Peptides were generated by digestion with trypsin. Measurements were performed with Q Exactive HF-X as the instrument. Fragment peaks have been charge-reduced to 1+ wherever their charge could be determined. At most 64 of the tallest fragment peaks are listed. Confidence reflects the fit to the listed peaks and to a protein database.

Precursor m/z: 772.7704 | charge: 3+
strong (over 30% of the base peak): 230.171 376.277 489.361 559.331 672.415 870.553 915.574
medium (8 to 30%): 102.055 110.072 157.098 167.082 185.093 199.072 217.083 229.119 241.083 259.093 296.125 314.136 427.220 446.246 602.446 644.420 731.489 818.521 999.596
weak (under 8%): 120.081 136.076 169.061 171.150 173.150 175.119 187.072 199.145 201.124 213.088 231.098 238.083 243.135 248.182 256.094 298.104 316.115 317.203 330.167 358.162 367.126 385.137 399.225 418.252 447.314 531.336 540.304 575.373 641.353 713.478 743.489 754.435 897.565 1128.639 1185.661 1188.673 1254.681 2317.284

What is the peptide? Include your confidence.
* (+229.16)-SELIVVEEGSEPSELIK(+229.16) (99%)

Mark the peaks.
672.415 = b_4, 376.277 = y_1, 915.574 = y_6, 559.331 = b_3, 489.361 = y_2, 870.553 = b_6, 230.171 = whole tag, 602.446 = y_3, 446.246 = b_2, 314.136 = int(SEP), 999.596 = b_7, 818.521 = y_5, 102.055 = imm(E), 296.125 = int(SEP-H2O), 427.220 = int(PSEL), 229.119 = int(VE), 731.489 = y_4, 185.093 = int(PS), 241.083 = int(EE-H2O), 199.072 = int(SE-H2O), 167.082 = int(PS-H2O), 217.083 = int(SE), 259.093 = int(EE), 157.098 = int(PS-CO), 644.420 = a_4, 531.336 = a_3, 169.061 = int(EG-H2O), 201.124 = int(VE-CO), 1128.639 = b_8, 330.167 = int(SEL), 317.203 = b_1, 199.145 = int(VV), 316.115 = int(EEG), 298.104 = int(EEG-H2O), 540.304 = int(PSELI), 358.162 = int(VEE), 243.135 = int(EL), 1188.673 = y_9, 1185.661 = b_9, 171.150 = int(VV-CO), 897.565 = y_6-H2O, 1254.681 = b_10-H2O, 231.098 = int(EE-CO), 418.252 = a_2, 713.478 = y_4-H2O, 187.072 = int(EG)

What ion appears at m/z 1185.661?
The m/z 1185.661 peak is b_9, meaning the first 9 residues (SELIVVEEG), charge 1+.

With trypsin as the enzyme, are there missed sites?
None.